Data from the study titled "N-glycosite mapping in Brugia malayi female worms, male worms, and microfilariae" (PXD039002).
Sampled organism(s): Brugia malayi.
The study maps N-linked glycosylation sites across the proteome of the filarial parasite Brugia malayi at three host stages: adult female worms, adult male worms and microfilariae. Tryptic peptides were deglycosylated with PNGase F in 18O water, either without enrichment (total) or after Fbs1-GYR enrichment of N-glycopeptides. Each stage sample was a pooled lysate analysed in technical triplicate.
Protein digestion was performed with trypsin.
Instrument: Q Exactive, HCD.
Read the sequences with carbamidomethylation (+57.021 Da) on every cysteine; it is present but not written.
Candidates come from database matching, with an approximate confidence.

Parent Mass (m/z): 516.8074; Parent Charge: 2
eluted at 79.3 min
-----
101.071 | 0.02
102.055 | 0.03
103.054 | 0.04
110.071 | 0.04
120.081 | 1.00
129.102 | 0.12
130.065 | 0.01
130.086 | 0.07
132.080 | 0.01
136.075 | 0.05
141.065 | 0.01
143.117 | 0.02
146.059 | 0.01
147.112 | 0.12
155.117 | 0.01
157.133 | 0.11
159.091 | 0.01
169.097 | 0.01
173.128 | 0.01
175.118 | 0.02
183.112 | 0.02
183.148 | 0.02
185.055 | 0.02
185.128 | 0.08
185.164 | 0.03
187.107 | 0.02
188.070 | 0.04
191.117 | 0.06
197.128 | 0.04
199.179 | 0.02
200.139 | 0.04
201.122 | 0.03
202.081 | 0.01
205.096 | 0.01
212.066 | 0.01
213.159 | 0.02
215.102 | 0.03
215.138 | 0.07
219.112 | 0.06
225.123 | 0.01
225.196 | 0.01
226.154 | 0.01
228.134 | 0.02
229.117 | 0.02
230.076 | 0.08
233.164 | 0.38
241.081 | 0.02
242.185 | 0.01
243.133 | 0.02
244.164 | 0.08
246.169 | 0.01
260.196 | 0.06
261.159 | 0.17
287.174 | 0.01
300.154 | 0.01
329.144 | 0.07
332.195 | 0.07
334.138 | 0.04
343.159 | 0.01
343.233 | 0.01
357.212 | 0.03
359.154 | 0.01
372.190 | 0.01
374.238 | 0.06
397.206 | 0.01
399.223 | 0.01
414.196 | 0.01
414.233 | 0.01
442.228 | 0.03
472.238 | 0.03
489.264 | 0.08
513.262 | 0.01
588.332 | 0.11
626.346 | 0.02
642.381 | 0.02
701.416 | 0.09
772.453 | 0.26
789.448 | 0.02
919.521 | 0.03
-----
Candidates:
1) LFAIVDNLK: confident, 99%
Mods: none; Elemental formula: C49H81N11O13; Calculated monoisotopic mass: 1031.6015 Da; Bond coverage: 8 of 8; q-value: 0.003; Observed mass: 1031.600 Da; Termini: one end was not made by the enzyme; Order taken from the database: none
Fragment matches: y1 147.112, y2 260.196, y3 374.238, y4 489.264, y5 588.332, y6 701.416, y7 772.453, y8 919.521, b2 261.159, b3 332.195, y1-H2O 129.102, y1-NH3 130.086, y2-H2O 242.185, y3-NH3 357.212, y4-NH3 472.238, a2 233.164, internal AI-CO 157.133, internal AI 185.128, internal IV-CO 185.164, internal VD-CO 187.107, internal FA-CO 191.117, internal NL-CO 200.139, internal DN-CO 202.081, internal IV 213.159, internal VD 215.102, internal FA 219.112, internal NL 228.134, internal DN 230.076, internal VDN 329.144, internal DNL 343.159, internal AIVD 399.223, internal IVDN 442.228, imm F 120.081